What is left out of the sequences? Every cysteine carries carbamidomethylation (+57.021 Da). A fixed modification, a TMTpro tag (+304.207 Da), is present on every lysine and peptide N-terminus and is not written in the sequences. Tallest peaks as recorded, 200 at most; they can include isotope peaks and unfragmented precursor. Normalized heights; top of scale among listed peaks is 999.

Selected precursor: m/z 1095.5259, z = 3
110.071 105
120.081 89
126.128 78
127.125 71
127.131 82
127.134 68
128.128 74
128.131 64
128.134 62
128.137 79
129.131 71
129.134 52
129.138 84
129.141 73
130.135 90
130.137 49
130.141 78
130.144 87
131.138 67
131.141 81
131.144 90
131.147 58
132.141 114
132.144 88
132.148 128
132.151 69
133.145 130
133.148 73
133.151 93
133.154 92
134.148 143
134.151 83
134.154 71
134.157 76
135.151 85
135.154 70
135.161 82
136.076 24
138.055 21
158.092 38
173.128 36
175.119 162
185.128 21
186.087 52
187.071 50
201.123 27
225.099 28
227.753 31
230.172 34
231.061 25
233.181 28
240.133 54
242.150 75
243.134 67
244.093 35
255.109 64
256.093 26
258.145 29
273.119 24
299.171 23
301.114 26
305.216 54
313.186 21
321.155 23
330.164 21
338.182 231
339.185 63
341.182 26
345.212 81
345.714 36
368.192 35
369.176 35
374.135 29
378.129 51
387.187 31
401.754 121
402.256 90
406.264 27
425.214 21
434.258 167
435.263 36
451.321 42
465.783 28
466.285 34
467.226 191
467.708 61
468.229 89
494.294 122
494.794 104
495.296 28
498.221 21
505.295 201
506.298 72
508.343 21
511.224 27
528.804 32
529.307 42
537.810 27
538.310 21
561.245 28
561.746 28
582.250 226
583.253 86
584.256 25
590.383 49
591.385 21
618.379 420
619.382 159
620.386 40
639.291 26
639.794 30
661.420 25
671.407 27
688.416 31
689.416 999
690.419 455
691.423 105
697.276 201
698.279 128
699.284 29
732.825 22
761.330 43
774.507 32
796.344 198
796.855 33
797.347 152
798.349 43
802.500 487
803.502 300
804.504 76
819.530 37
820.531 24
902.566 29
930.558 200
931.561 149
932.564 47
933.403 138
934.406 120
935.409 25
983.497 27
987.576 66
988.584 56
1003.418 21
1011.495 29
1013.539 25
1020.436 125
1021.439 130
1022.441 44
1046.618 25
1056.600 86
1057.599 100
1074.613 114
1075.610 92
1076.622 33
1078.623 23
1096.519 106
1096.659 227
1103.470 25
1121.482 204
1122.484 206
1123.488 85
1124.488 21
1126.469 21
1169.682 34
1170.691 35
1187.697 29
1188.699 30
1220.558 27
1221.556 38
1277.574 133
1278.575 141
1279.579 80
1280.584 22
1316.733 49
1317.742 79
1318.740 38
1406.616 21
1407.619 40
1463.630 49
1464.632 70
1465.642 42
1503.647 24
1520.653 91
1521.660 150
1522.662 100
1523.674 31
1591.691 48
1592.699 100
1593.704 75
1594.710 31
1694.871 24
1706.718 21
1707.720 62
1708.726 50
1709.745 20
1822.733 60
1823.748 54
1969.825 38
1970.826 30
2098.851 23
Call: EALALQGSLEFDDAGGEGVTSHVDDEYR (confidence 0.99)
Modified residues: only the fixed ones; Elemental formula: C134[13C]7H215N35[15N]2O53; Error: +3.6 ppm; Share of listed intensity explained: 83%; Bonds covered: 26 of 27; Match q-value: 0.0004; Protein: U3 small nucleolar ribonucleoprotein protein IMP4 (IMP4, Q96G21); Residues: 49-76; Protein's organism: Homo sapiens; Residues whose order the peaks leave open: F11-D12
Fragment matches: imm H (110.071); imm F (120.081); reporter (126.128); reporter (127.125); reporter (127.131); reporter (127.134); reporter (128.128); reporter (128.131); reporter (128.134); reporter (128.137); reporter (129.131); reporter (129.134); reporter (129.138); reporter (129.141); reporter (130.135); reporter (130.137); reporter (130.141); reporter (130.144); reporter (131.138); reporter (131.141); reporter (131.144); reporter (131.147); reporter (132.141); reporter (132.144); reporter (132.148); reporter (132.151); reporter (133.145); reporter (133.148); reporter (133.151); reporter (133.154); reporter (134.148); reporter (134.151); reporter (134.154); reporter (134.157); reporter (135.151); reporter (135.154); reporter (135.161); imm Y (136.076); y1-17 (158.092); int. SL-28 (173.128); y1 (175.119); int. AL (185.128); int. QG (186.087); int. DA (187.071); int. SL (201.123); int. SH (225.099); int. DD (231.061); int. GSL-18 (240.133); int. LQ (242.150); int. LE (243.134); int. DAG (244.093); int. QGS-18 (255.109); int. GSL (258.145); int. QGS (273.119); int. LQG (299.171); int. DAGG (301.114); cleaved tag (305.216); int. ALQ (313.186); y2-17 (321.155); int. SLE (330.164); y2 (338.182); y2 13C (339.185); int. FDD (378.129); int. GSLE (387.187); a1 (406.264); int. VTSH (425.214); b1 (434.258); b1 13C (435.263); y3 (467.226); y3 13C (468.229); b2 (505.295); b2 13C (506.298); y9^2 (561.245); y9^2 13C (561.746); y4 (582.250); y4 13C (583.253); y4 13C2 (584.256); a3 (590.383); a3 13C (591.385); b3 (618.379); b3 13C (619.382); b3 13C2 (620.386); y11^2 (639.291); y11^2 13C (639.794); a4 (661.420); b4-18 (671.407); b4 (689.416); b4 13C (690.419); b4 13C2 (691.423); y5 (697.276); y5 13C (698.279); y5 13C2 (699.284); a5 (774.507); y6 (796.344); y6 13C (797.347); y6 13C2 (798.349); b5 (802.500); b5 13C (803.502); b5 13C2 (804.504); a6 (902.566); b6 (930.558); b6 13C (931.561); b6 13C2 (932.564); y7 (933.403); y7 13C (934.406); y7 13C2 (935.409); b7 (987.576); b7 13C (988.584); y8-17 (1003.418); y8 (1020.436); y8 13C (1021.439); y8 13C2 (1022.441); a8 (1046.618); b8-18 (1056.600); b8-17 (1057.599); b8 (1074.613); b8 13C (1075.610); b8 13C2 (1076.622); y9-18 (1103.470); y9 (1121.482); y9 13C (1122.484); y9 13C2 (1123.488); y9 13C3 (1124.488); b9-18 (1169.682); b9-18 13C (1170.691); b9 (1187.697); b9 13C (1188.699); y10 (1220.558); y10 13C (1221.556); y11 (1277.574); y11 13C (1278.575); y11 13C2 (1279.579); y11 13C3 (1280.584); b10 (1316.733); y12 (1406.616); y13 (1463.630); y13 13C (1464.632); y13 13C2 (1465.642); y14-17 (1503.647); y14 (1520.653); y14 13C (1521.660); y14 13C2 (1522.662); y14 13C3 (1523.674); y15 (1591.691); y16 (1706.718)

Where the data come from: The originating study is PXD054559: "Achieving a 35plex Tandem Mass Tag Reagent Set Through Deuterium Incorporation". The sample originates from Homo sapiens. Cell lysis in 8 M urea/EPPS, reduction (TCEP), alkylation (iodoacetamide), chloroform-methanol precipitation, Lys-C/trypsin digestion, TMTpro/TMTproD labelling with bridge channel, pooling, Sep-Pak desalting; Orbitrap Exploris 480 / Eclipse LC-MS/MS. Conditions of this sample: material: cells. The digestion used trypsin. The technique used to fragment the peptides was HCD.